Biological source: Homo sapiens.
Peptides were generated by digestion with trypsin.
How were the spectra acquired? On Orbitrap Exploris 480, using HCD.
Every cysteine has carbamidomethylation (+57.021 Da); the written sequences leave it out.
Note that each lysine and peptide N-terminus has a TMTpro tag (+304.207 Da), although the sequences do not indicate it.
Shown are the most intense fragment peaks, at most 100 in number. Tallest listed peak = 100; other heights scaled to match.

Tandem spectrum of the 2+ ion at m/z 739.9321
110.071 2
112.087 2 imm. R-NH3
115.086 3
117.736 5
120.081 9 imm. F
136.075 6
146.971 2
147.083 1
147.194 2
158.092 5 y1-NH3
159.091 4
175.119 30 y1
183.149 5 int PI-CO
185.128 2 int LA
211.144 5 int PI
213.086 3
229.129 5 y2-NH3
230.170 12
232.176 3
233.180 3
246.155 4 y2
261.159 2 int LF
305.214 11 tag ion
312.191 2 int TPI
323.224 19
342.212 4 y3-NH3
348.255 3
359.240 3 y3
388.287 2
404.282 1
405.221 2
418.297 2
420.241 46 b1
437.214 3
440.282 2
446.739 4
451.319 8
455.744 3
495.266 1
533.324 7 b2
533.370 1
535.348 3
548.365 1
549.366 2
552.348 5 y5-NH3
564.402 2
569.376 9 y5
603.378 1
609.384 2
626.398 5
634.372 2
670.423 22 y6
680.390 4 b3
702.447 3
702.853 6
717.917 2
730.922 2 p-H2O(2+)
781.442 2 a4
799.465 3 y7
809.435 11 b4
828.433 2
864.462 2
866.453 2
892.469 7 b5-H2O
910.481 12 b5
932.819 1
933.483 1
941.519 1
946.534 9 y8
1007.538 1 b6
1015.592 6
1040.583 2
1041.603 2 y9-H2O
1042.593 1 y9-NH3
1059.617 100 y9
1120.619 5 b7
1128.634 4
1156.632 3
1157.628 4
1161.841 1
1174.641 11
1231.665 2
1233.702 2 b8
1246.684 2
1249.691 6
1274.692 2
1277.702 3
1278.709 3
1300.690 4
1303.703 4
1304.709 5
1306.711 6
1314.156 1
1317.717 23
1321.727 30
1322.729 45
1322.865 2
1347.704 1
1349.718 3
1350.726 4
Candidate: N(+0.98)LFETPILAR (prob. 0.99)
Mods: deamidation on N1 | Theoretical neutral mass: 1477.8465 Da | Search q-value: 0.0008 | Protein match: Lactadherin (MFGE8, Q08431) | Position in protein: 356-365 | Protein's organism: Homo sapiens | Order not fixed by the main ion series: none